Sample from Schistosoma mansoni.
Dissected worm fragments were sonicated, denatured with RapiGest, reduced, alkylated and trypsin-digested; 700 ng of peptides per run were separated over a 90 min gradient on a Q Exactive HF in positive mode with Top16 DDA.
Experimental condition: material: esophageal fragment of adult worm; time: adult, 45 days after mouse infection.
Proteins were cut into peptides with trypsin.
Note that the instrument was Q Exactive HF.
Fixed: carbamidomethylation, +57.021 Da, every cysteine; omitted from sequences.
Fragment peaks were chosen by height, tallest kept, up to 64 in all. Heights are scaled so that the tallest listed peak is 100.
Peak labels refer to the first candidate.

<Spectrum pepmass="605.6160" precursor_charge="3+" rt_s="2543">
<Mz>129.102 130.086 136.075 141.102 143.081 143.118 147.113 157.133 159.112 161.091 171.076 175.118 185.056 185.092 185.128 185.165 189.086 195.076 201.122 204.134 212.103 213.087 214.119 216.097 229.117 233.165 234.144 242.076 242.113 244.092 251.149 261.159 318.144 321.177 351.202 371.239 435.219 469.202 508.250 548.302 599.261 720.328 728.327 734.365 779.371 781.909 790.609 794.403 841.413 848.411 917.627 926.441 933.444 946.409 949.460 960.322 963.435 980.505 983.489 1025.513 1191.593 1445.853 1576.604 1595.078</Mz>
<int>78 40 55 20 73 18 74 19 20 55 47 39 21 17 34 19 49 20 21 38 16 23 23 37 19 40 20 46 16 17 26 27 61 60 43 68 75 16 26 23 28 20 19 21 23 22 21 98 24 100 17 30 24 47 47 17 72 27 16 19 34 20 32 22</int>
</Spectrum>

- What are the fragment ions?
  129.102	y1-H2O+
130.086	y1-NH3+
147.113	y1+
161.091	y3++
171.076	b2-H2O+
189.086	b2+
216.097	int AGS
234.144	y2+
318.144	b3-H2O+
321.177	y3+
435.219	y4+
548.302	y5+
734.365	y7+
848.411	y8+
946.409	y9-NH3+
963.435	y9+

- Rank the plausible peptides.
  {"STFSTAGSLDNEGLNSSK": "99%"}